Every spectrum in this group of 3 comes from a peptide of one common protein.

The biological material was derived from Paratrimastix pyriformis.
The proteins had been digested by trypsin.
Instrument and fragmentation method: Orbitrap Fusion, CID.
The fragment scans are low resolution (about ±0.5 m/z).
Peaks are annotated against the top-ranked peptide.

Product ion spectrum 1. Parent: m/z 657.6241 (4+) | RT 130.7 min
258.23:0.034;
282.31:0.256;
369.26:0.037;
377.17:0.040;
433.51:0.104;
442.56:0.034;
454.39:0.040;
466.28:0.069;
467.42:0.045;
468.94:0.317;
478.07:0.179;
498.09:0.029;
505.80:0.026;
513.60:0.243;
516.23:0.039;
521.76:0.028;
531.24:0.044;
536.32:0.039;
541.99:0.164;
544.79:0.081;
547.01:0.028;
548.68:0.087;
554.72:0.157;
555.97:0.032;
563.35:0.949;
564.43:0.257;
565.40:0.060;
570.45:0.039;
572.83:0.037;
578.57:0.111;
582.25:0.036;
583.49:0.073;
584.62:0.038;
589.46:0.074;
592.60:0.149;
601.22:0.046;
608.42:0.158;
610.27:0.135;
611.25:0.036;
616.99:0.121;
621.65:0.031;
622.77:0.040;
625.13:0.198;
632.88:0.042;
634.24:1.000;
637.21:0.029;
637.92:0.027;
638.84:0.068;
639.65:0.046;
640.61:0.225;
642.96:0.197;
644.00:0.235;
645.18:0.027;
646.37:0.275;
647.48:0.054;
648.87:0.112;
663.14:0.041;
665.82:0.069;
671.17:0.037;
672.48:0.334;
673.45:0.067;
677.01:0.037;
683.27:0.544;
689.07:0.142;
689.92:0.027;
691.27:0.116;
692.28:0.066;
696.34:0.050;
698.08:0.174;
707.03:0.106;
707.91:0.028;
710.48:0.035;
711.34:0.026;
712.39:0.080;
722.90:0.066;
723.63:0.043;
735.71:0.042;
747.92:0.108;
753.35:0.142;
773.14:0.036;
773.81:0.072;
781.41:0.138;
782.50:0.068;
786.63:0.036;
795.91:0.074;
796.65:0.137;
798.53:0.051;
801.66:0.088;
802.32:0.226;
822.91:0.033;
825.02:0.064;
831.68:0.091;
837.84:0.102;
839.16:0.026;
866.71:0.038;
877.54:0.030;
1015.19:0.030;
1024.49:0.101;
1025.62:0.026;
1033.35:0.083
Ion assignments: y3 +PPR = 369.26, y4 +P = 466.28, y5 +P = 563.35, y5^2+ = 282.31, y6 +A = 634.24, y7 +G = 691.27, y9 +DA = 877.54, y13^2+ = 608.42, y14^2+ +A = 644.00, y15^2+ +G = 672.48, y18^2+ +GTT = 802.32, y19^2+ +A = 837.84, b4 = 640.61, b14^2+ = 707.03, b22^2+ = 1033.35, b14-H2O^2+ = 698.08, b17-H2O^2+ = 831.68, y5 iso1 = 564.43, y7 iso1 = 692.28
Best hit: (tmt)-LAILAATAAGTTGAPVAADAGAPPPPR
Reliability: 0.99

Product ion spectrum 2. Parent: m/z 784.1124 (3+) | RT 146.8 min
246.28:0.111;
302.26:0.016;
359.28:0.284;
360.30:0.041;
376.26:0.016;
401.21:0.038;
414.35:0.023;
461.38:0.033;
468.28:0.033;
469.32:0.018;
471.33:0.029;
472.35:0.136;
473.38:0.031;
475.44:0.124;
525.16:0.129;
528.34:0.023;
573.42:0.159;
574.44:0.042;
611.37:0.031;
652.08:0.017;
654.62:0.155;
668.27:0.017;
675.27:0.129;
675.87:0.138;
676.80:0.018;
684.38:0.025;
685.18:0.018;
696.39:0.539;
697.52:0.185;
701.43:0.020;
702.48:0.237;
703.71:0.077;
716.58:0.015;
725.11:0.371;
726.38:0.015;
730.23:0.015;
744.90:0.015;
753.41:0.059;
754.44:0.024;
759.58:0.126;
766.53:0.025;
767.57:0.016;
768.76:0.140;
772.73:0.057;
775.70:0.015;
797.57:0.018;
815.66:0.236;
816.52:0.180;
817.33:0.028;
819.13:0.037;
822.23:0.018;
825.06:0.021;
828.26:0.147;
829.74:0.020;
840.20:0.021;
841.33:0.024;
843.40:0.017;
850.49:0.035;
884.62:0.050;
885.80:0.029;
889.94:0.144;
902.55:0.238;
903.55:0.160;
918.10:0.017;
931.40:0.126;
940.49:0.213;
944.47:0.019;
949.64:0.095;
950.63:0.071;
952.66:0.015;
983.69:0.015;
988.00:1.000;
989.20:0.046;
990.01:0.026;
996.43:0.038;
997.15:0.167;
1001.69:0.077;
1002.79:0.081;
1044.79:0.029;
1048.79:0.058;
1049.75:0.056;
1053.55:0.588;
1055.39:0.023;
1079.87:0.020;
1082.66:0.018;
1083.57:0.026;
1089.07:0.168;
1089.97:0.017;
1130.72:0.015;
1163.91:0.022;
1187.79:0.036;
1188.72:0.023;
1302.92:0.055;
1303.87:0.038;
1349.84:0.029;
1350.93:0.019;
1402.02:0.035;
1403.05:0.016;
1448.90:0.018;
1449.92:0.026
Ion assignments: y2 +AR = 246.28, y3 +I = 359.28, y4 +L = 472.35, y5 +T = 573.42, y6 +E = 702.48, y7 +L = 815.66, y8 +S = 902.55, y9 +V = 1001.69, y11 +GE = 1187.79, y16^2+ = 828.26, b2 +(tmt)-AL = 414.35, b3 +G = 471.33, b4 +G = 528.34, b6 +PA = 696.39, b8 +PG = 850.49, b9 +V = 949.64, b9^2+ = 475.44, b10 +V = 1048.79, b13 +DGE = 1349.84, b13^2+ = 675.27, b14^2+ +V = 725.11, b15^2+ +S = 768.76, b16^2+ +L = 825.06, b17^2+ +E = 889.94, b20^2+ +TLI = 1053.55, b21^2+ +A = 1089.07, y6-H2O = 684.38, y8-H2O = 884.62, b15-H2O^2+ = 759.58, b19-H2O^2+ = 988.00, y19^2+ or b18^2+ = 940.49, y3 iso1 = 360.30, y4 iso1 = 473.38, y5 iso1 = 574.44, b6 iso1 = 697.52, y8-H2O iso1 = 885.80, y8 iso1 = 903.55, b9 iso1 = 950.63, y11 iso1 = 1188.72, b13 iso1 = 1350.93
Best hit: (tmt)-ALGGPAPGVVDGEVSLETLIAR
Reliability: 0.99

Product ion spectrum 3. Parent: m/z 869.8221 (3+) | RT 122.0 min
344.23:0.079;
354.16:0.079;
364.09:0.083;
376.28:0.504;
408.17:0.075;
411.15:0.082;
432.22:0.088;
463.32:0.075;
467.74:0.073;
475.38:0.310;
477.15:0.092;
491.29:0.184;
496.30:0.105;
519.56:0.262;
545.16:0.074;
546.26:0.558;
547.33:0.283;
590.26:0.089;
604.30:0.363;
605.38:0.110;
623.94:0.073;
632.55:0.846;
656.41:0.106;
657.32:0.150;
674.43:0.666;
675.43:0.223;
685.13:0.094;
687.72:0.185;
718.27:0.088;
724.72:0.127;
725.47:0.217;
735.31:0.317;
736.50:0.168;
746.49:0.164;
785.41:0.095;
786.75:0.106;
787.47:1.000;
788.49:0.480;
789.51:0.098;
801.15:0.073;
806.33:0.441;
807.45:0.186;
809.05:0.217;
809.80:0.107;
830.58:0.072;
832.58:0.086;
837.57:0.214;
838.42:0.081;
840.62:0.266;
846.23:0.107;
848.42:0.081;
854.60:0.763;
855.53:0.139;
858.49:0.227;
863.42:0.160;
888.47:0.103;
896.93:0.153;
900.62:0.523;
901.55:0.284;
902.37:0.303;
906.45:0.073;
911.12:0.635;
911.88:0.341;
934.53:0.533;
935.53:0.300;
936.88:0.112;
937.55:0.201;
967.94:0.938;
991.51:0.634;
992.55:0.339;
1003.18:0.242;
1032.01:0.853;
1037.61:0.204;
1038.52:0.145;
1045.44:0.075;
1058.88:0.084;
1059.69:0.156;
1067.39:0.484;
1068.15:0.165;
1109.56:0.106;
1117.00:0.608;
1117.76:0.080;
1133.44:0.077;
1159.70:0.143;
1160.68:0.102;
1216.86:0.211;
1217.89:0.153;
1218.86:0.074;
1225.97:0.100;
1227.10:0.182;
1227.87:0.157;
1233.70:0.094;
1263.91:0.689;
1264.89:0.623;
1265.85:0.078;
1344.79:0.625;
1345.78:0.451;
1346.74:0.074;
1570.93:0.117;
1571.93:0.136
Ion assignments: y1 +K(tmt) = 376.28, y2 +V = 475.38, y3 +A = 546.26, y4 +Q = 674.43, y5 +L = 787.47, y6 +L = 900.62, y7 +H = 1037.61, y7^2+ = 519.56, y9 +PE = 1263.91, y9^2+ = 632.55, y13^2+ = 809.05, y14^2+ +G = 837.57, y17^2+ +AGA = 936.88, b1 +(tmt)-N = 344.23, b2 +F = 491.29, b3 +L = 604.30, b4 +M = 735.31, b5 +A = 806.33, b6 +G = 863.42, b7 +A = 934.53, b7^2+ = 467.74, b8 +G = 991.51, b10 +PA = 1159.70, b12 +GQ = 1344.79, b15^2+ +PEH = 854.60, b16^2+ +L = 911.12, b17^2+ +L = 967.94, b18^2+ +Q = 1032.01, b19^2+ +A = 1067.39, b20^2+ +V = 1117.00, y4-H2O = 656.41, a2 = 463.32, a7 = 906.45, b3 iso1 = 605.38, y4 iso1 = 675.43, b4 iso1 = 736.50, y5 iso1 = 788.49, b5 iso1 = 807.45, b7 iso1 = 935.53, b8 iso1 = 992.55, y7 iso1 = 1038.52, b10 iso1 = 1160.68, y9 iso1 = 1264.89, b12 iso1 = 1345.78
Best hit: (tmt)-NFLMAGAGPAGQPEHLLQAVK(tmt)
Reliability: 0.99

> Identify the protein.
Lupus brain antigen (PAPYR_5021, A0ABQ8UKL9).